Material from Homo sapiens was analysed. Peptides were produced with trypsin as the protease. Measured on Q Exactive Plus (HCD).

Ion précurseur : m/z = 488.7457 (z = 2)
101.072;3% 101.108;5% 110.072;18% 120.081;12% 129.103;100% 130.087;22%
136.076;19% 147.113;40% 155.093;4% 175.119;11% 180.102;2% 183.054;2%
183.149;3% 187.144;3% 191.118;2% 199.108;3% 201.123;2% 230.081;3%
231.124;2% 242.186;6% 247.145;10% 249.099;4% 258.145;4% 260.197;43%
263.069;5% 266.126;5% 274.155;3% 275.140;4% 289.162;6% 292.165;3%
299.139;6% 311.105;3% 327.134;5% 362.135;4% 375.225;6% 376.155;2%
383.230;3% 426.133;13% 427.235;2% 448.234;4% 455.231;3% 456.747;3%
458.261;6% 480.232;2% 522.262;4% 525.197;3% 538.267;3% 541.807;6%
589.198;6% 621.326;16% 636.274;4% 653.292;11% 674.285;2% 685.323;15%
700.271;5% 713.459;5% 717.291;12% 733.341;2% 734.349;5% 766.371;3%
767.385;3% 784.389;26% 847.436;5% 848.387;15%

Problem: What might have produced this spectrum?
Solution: KYYM[Oxidation]DLK
Confidence: 0.99

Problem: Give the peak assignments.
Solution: 147.113 is y1, 260.197 is y2, 375.225 is y3, 522.262 is y4, 685.323 is y5, 848.387 is y6, 292.165 is b2, 455.231 is b3, 717.291 is b5, 129.103 is y1-H2O, 130.087 is y1-NH3, 242.186 is y2-H2O, 458.261 is y4-CH4SO, 621.326 is y5-CH4SO, 784.389 is y6-CH4SO, 274.155 is b2-H2O, 275.140 is b2-NH3, 538.267 is b4-CH4SO, 653.292 is b5-CH4SO, 700.271 is b5-NH3, 101.108 is a1, 427.235 is a3, 456.747 is precursor-CH4SO++, 480.232 is precursor-NH3++, 376.155 is int M[Oxidation]DL, 426.133 is int YM[Oxidation]D, 589.198 is int YYM[Oxidation]D, 136.076 is imm. Y

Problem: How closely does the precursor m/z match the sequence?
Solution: A theoretical m/z of 488.7441 puts the error at +3.4 ppm.

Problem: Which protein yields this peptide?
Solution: Transcriptional activator protein Pur-alpha (PURA, Q00577), residues 154 to 160.

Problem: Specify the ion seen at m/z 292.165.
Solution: The signal at m/z 292.165 is annotated b2: the first 2 residues (KY), charge 1+.

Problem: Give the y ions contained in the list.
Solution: y1, y2, y3, y4, y5 and y6.